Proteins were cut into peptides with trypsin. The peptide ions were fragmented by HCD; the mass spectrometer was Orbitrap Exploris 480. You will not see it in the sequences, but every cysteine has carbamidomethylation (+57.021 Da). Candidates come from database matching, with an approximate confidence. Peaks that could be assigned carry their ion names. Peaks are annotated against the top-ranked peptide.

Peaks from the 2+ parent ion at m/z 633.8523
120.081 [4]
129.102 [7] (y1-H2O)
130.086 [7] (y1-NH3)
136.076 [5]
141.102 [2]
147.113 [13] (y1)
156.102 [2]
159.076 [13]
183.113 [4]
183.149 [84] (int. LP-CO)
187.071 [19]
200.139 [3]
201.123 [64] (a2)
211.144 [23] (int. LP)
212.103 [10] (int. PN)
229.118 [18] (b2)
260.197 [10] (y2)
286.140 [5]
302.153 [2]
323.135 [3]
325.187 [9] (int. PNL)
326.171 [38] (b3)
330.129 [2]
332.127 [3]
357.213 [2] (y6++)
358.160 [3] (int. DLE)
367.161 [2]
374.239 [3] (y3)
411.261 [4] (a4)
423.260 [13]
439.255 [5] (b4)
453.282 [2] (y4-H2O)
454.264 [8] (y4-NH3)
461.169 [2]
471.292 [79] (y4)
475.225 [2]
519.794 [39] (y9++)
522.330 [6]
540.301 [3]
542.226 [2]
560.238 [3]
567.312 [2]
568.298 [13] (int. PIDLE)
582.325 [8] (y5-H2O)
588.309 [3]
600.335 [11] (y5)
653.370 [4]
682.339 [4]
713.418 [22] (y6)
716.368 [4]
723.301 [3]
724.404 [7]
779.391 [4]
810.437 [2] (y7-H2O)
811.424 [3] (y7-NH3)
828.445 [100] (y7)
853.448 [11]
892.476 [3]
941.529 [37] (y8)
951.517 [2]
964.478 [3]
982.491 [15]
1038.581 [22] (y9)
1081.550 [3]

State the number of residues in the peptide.
11 amino acid residues.

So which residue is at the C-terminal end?
The residue is lysine (K).

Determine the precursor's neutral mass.
The calculation (m/z − 1.00728) × 2 returns 1265.690 Da.

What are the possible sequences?
DLPIDLEPNLK
Probability correct: 99%
Probably co-isolated: DAVEEAMVYLK/2 at m/z 634.32, with 187.071 b2, 286.140 b3, 423.260 y3, 522.330 y4, 653.370 y5, 724.404 y6, 853.448 y7, 982.491 y8